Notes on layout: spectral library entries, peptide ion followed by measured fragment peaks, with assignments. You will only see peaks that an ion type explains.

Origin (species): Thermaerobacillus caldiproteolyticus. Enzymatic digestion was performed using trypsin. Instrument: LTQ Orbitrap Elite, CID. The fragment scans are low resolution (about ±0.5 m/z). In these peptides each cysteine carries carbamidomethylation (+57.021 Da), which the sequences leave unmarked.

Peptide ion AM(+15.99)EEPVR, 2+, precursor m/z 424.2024
175.1 ... 41 <y1>
219.0 ... 217 <b2>
348.1 ... 99 <b3>
371.3 ... 280 <y3>
372.2 ... 55 <y3 13C>
388.9 ... 152 <y6^2>
415.3 ... 293 <precursor-H2O^2>
477.2 ... 138 <b4>
478.2 ... 41 <b4 13C>
500.3 ... 187 <y4>
501.3 ... 44 <y4 13C>
556.4 ... 149 <b5-H2O>
611.4 ... 36 <y5-H2O>
629.4 ... 999 <y5>
630.4 ... 291 <y5 13C>
673.4 ... 58 <b6>
674.4 ... 22 <b6 13C>
Confidence: 99%

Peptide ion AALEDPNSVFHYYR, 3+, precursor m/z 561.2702
256.1 ... 51 <b3>
385.2 ... 51 <b4>
500.3 ... 52 <b5>
514.1 ... 812 <y12^3 or b10-H2O^2>
543.3 ... 129 <y8^2>
592.0 ... 427 <y9^2>
649.5 ... 642 <y10^2>
714.1 ... 884 <y11^2>
770.6 ... 999 <y12^2>
Confidence: 99%

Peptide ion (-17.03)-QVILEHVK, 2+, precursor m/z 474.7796
183.0 ... 44 <a2>
211.0 ... 18 <b2>
246.1 ... 109 <y2>
296.1 ... 145 <a3>
313.2 ... 67 <y5^2>
324.1 ... 336 <b3>
365.1 ... 22 <y3-H2O>
369.7 ... 441 <y6^2>
383.2 ... 383 <y3>
384.2 ... 62 <y3 13C>
409.2 ... 91 <a4>
437.2 ... 140 <b4>
438.2 ... 33 <b4 13C>
465.7 ... 136 <precursor-H2O^2>
494.3 ... 158 <y4-H2O>
495.4 ... 28 <y4-H2O 13C>
512.2 ... 799 <y4>
513.2 ... 202 <y4 13C>
607.3 ... 46 <y5-H2O>
625.4 ... 999 <y5>
626.4 ... 339 <y5 13C>
703.5 ... 147 <b6>
704.3 ... 56 <b6 13C>
721.3 ... 56 <y6-NH3>
738.4 ... 80 <y6>
739.4 ... 29 <y6 13C>
802.5 ... 191 <b7>
803.5 ... 71 <b7 13C>
Confidence: 99%

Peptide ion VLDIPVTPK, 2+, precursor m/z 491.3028
185.1 ... 156 <a2>
213.1 ... 195 <b2>
244.1 ... 25 <y2>
328.1 ... 157 <b3>
345.1 ... 28 <y3>
413.2 ... 152 <a4>
441.2 ... 232 <b4>
442.1 ... 27 <b4 13C>
482.5 ... 79 <precursor-H2O^2>
541.3 ... 531 <y5>
542.3 ... 103 <y5 13C>
654.4 ... 99 <y6>
655.6 ... 31 <y6 13C>
738.4 ... 40 <b7>
769.4 ... 999 <y7>
770.4 ... 340 <y7 13C>
882.5 ... 39 <y8>
883.5 ... 19 <y8 13C>
Confidence: 99%

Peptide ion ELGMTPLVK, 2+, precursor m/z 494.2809
147.2 ... 34 <y1>
215.2 ... 60 <a2>
225.2 ... 70 <b2-H2O>
243.0 ... 35 <b2>
246.3 ... 22 <y2>
282.1 ... 13 <b3-H2O>
373.3 ... 40 <y7^2>
413.2 ... 260 <b4-H2O>
414.3 ... 31 <b4-H2O 13C>
456.3 ... 267 <y4>
457.3 ... 35 <y4 13C>
485.3 ... 259 <precursor-H2O^2>
514.2 ... 182 <b5-H2O>
515.4 ... 38 <b5-H2O 13C>
557.4 ... 999 <y5>
558.3 ... 222 <y5 13C>
688.4 ... 28 <y6>
724.3 ... 40 <b7-H2O>
745.4 ... 278 <y7>
746.4 ... 62 <y7 13C>
823.4 ... 178 <b8-H2O>
824.6 ... 43 <b8-H2O 13C>
Confidence: 99%

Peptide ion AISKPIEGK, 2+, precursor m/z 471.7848
157.1 ... 196 <a2>
185.1 ... 122 <b2>
204.1 ... 250 <y2>
315.2 ... 33 <y3-H2O>
333.2 ... 33 <y3>
379.9 ... 443 <y7^2>
382.3 ... 29 <b4-H2O>
436.5 ... 113 <y8^2>
462.5 ... 497 <precursor-H2O^2>
525.3 ... 38 <y5-H2O>
543.4 ... 619 <y5>
544.4 ... 182 <y5 13C>
610.4 ... 34 <b6>
671.5 ... 109 <y6>
672.5 ... 34 <y6 13C>
721.6 ... 47 <b7-H2O>
739.5 ... 509 <b7>
758.5 ... 999 <y7>
759.5 ... 391 <y7 13C>
796.5 ... 34 <b8>
797.5 ... 12 <b8 13C>
Confidence: 99%